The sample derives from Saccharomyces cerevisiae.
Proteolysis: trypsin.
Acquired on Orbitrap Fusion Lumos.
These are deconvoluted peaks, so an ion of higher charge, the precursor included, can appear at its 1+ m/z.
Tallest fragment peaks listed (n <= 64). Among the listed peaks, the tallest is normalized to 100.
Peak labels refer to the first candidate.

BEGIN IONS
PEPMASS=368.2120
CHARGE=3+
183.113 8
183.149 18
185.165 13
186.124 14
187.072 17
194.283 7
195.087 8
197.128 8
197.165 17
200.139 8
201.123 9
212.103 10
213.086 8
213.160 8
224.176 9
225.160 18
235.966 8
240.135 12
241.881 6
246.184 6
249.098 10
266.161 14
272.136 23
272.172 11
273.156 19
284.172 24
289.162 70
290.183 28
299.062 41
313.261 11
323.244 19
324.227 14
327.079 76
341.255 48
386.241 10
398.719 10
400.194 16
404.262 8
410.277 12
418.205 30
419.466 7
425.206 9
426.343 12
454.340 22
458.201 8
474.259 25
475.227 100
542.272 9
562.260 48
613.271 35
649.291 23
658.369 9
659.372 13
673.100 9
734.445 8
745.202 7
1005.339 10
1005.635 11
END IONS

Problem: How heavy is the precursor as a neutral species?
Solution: Neutral mass = 3 × (m/z − 1.00728) = 1101.614 Da.

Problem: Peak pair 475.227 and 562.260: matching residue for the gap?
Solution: gap=87.033; residue=serine (S); residue mass=87.032

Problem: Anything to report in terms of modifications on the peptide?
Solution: No, none to report.

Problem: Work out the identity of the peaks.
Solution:
| m/z | ion |
|---|---|
| 183.113 | int LS-H2O |
| 185.165 | int LV-CO |
| 187.072 | int GE |
| 201.123 | int LS |
| 213.160 | int LV |
| 224.176 | b2-H2O |
| 225.160 | b2-NH3 |
| 272.136 | y2-NH3 |
| 289.162 | y2 |
| 313.261 | a3 |
| 323.244 | b3-H2O |
| 324.227 | b3-NH3 |
| 341.255 | b3 |
| 400.194 | y3-H2O |
| 418.205 | y3 |
| 426.343 | a4 |
| 454.340 | b4 |
| 458.201 | y4-NH3 |
| 475.227 | y4 |
| 562.260 | y5 |
| 649.291 | y6 |

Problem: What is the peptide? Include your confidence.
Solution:
1. KLVLSSGENR 0.99

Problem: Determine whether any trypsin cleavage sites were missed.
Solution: 1: after K1.

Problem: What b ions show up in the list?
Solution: b3 and b4.

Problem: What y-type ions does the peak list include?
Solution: y2, y3, y4, y5 and y6.

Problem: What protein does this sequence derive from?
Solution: Structural maintenance of chromosomes protein 4 (SMC4, Q12267), residues 63 to 72.